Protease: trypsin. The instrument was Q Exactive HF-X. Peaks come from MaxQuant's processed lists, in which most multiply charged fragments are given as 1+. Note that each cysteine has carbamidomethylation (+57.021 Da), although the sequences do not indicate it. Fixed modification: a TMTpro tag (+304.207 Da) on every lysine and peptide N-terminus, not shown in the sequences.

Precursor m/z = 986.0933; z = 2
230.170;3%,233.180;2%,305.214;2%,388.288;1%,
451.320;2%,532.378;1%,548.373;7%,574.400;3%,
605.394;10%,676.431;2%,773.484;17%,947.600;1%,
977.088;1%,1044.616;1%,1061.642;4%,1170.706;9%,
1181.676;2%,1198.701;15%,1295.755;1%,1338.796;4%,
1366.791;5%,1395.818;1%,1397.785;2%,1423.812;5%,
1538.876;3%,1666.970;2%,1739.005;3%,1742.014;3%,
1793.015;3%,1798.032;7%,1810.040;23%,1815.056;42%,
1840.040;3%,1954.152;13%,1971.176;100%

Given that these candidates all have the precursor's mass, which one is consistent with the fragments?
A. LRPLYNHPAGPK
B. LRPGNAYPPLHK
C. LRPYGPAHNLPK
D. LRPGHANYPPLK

The answer is A.

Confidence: 99%
Labelled peaks: intact tag = 305.214 | y1 = 451.320 | y2 = 548.373 | b2 = 574.400 | y3 = 605.394 | y4 = 676.431 | y5 = 773.484 | b5 = 947.600 | prec-H2O^2 = 977.088 | b6-NH3 = 1044.616 | b6 = 1061.642 | a7 = 1170.706 | b7-NH3 = 1181.676 | b7 = 1198.701 | b8 = 1295.755 | a9 = 1338.796 | b9 = 1366.791 | a10 = 1395.818 | y10 = 1397.785 | b10 = 1423.812 | prec = 1971.176